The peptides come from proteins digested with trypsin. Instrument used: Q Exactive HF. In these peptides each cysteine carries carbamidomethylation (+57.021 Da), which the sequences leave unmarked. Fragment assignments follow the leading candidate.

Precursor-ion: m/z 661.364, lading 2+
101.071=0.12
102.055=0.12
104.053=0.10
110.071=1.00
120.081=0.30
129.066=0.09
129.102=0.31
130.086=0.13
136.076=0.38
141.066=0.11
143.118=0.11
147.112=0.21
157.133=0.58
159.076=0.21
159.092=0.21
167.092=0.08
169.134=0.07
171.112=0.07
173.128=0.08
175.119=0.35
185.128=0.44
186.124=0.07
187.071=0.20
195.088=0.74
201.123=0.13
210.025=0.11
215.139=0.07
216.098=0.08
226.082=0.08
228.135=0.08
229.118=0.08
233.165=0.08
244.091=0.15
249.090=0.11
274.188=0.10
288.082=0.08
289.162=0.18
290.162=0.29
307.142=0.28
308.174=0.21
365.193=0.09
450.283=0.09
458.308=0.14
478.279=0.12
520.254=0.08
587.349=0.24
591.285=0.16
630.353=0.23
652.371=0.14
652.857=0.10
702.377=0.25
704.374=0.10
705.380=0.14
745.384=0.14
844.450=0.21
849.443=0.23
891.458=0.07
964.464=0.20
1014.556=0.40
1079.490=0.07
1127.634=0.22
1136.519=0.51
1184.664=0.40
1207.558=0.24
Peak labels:
* 175.12 = y1
* 289.16 = y2
* 630.35 = y5
* 745.38 = y6
* 844.45 = y7
* 1014.56 = y9
* 1127.63 = y10
* 1184.66 = y11
* 195.09 = b2
* 308.17 = b3
* 365.19 = b4
* 478.28 = b5
* 290.16 = b3-H2O
* 167.09 = a2
* 450.28 = a5
* 652.86 = precursor-NH3++
* 228.14 = internal GIG
* 102.06 = Imm-E
* 110.07 = Imm-H
ID: HGIGIVDIVENR, probability 99%
PTMs: none
Calculated monoisotopic mass: 1320.7150 Da
Matched intensity: 40%
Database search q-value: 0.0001
Observed mass: 1320.713 Da
Residues whose order the peaks leave open: I8-E10